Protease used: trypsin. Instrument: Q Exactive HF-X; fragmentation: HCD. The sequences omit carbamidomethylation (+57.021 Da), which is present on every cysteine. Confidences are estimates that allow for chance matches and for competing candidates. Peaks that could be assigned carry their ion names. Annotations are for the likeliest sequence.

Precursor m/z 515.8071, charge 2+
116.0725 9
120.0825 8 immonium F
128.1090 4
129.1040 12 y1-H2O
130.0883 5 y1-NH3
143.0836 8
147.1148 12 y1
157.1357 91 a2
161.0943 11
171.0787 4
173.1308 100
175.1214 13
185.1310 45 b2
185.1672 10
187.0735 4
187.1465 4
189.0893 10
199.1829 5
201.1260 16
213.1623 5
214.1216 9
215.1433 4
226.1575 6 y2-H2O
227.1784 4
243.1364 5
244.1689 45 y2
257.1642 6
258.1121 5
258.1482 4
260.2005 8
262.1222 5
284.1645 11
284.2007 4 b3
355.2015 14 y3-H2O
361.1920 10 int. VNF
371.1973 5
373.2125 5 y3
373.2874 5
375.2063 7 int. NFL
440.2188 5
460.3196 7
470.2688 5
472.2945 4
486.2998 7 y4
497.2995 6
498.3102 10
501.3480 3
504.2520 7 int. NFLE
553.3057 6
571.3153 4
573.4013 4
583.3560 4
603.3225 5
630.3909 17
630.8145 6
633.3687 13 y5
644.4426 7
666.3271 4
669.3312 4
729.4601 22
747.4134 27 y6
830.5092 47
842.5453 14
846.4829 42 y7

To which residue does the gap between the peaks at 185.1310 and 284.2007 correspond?
Subtraction gives 99.0697, which matches the residue mass of valine (V) (99.0684).

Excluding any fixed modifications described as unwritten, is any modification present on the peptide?
No, none.

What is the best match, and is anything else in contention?
AIVNFLEPK
Match confidence: high
Another precursor seems to contribute: SIGEAISILK, 2+, precursor 515.82. Ions: b2 at 201.13 | b3 at 258.15 | y2 at 260.20 | y3 at 373.29 | y4 at 460.32 | b6 at 571.32 | y5 at 573.40 | y6 at 644.44 | y8 at 830.51